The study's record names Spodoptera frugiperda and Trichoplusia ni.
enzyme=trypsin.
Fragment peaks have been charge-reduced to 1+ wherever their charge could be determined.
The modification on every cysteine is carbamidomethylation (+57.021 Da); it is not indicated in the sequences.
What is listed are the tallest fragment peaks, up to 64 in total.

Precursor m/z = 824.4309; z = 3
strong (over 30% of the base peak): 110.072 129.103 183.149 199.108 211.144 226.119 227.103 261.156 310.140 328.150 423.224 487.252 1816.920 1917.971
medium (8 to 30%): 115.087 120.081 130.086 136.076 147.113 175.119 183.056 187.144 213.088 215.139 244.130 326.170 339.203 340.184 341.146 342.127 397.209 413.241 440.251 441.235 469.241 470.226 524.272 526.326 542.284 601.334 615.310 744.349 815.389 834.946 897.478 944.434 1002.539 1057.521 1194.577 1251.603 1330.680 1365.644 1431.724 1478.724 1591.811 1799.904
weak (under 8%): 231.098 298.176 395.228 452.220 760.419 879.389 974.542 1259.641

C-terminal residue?
Lysine [K].

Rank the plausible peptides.
1. LPETITPQLINGHLEAEGAPENK - 0.99

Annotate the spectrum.
110.07 immonium H; 129.10 y1-H2O; 130.09 y1-NH3; 147.11 y1; 183.15 a2; 187.14 TI-CO internal; 199.11 TP internal; 211.14 b2; 213.09 ET-H2O internal; 215.14 TI internal; 226.12 PQ internal; 227.10 PE internal; 231.10 ET internal; 244.13 y4(2+); 261.16 y2; 310.14 PET-H2O internal; 328.15 PET internal; 339.20 PQL internal; 340.18 b3; 341.15 PEN internal; 413.24 a4; 423.22 b4-H2O; 440.25 ITPQ internal; 441.24 b4; 469.24 y4-H2O; 470.23 y4-NH3; 487.25 y4; 542.28 PETIT internal; 615.31 y6; 744.35 y7; 815.39 y8; 944.43 y9; 1057.52 y10; 1194.58 y11; 1251.60 y12; 1365.64 y13; 1478.72 y14; 1591.81 y15; 1799.90 y17-NH3; 1816.92 y17; 1917.97 y18

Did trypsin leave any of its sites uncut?
No site was missed.

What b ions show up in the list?
b2, b3 and b4.